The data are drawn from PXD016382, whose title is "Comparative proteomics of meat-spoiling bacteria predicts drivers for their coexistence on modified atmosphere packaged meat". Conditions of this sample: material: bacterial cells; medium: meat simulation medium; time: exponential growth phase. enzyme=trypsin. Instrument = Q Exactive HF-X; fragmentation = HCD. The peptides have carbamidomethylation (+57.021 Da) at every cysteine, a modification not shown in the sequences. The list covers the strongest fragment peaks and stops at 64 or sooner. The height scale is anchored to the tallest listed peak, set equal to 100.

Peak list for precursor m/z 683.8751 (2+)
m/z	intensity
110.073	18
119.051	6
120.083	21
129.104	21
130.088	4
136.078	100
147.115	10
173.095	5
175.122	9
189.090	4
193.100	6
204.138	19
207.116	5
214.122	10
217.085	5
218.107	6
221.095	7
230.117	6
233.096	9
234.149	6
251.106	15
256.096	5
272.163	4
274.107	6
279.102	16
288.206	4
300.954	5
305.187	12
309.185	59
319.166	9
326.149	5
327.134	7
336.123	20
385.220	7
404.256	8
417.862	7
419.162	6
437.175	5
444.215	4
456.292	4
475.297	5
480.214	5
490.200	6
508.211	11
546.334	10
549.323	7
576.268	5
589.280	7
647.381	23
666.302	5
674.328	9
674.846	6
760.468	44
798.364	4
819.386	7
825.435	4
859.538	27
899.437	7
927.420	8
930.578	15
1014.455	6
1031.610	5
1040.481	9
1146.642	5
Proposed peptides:
  YGDTAVLTAAVASK [99%]
Molecular formula: C60H99N15O21
Error: +15.8 ppm
Share of listed intensity explained: 53%
Backbone bonds with an ion: 12 of 13
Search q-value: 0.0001
From protein: Polyribonucleotide nucleotidyltransferase (pnp, A0A7Z8CYB3)
Order not shown by the fragments: Y1-G2
Explained peaks:
129.104 y1-18
130.088 y1-17
136.078 immonium Y
147.115 y1
173.095 internal TA
189.090 internal DT-28
193.100 a2
217.085 internal DT
221.095 b2
234.149 y2
256.096 internal GDT-18
272.163 internal TAV
274.107 internal GDT
305.187 y3
336.123 b3
404.256 y4
419.162 b4-18
437.175 b4
475.297 y5
480.214 a5
490.200 b5-18
508.211 b5
546.334 y6
647.381 y7
760.468 y8
859.538 y9
930.578 y10
1146.642 y12